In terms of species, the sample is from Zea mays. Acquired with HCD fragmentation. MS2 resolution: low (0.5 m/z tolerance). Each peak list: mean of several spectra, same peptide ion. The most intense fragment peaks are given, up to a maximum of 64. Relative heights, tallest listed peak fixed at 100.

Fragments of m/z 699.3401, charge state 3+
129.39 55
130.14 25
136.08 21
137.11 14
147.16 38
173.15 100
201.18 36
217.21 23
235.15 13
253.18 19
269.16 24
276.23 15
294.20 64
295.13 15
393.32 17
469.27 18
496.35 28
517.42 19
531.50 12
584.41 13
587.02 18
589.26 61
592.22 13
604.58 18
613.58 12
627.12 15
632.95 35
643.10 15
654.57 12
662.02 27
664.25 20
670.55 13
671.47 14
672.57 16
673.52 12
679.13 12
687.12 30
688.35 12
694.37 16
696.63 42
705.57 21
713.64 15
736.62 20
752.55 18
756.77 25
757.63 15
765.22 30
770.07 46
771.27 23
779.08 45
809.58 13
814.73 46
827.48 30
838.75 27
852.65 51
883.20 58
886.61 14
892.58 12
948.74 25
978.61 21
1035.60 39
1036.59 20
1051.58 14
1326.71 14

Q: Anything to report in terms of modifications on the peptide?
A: Nope.

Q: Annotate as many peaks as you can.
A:
| m/z | ion |
|---|---|
| 147.16 | y1 +K |
| 294.20 | y2 +F |
| 393.32 | y3 +V |
| 978.61 | y8 |
| 1035.60 | y9 +G |
| 587.02 | y10^2+ +H |
| 1326.71 | y12 +GP |
| 713.64 | y13^2+ +V |
| 814.73 | y15^2+ +DS |
| 883.20 | y16^2+ +H |
| 589.26 | y16^3+ |
| 948.74 | y17^2+ +M |
| 632.95 | y17^3+ |
| 201.18 | b2 +SL |
| 469.27 | b4 +MH |
| 235.15 | b4^2+ |
| 584.41 | b5 +D |
| 827.48 | b8 +SVG |
| 531.50 | b10^2+ +PH |
| 662.02 | b13^2+ +GGF |
| 705.57 | b14^2+ +S |
| 779.08 | b15^2+ +F |
| 852.65 | b16^2+ +F |
| 276.23 | y2-18 |
| 696.63 | b14-18^2+ |
| 770.07 | b15-18^2+ |
| 173.15 | a2 |
| 670.55 | y18^3+ or y5-17 |
| 1036.59 | y9 13C |

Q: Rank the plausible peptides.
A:
1) SLMHDSVGPHGGFSFFVFK [99%]

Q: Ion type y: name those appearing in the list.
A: y1, y2, y3, y8, y9, y10, y12, y13, y15, y16 and y17.

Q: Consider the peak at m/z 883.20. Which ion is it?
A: The annotation at m/z 883.20 is y16^2+, which stands for the last 16 residues (HDSVGPHGGFSFFVFK), charge 2+.

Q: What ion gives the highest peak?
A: m/z 173.15 is a2: the first 2 residues (SL), charge 1+, minus CO.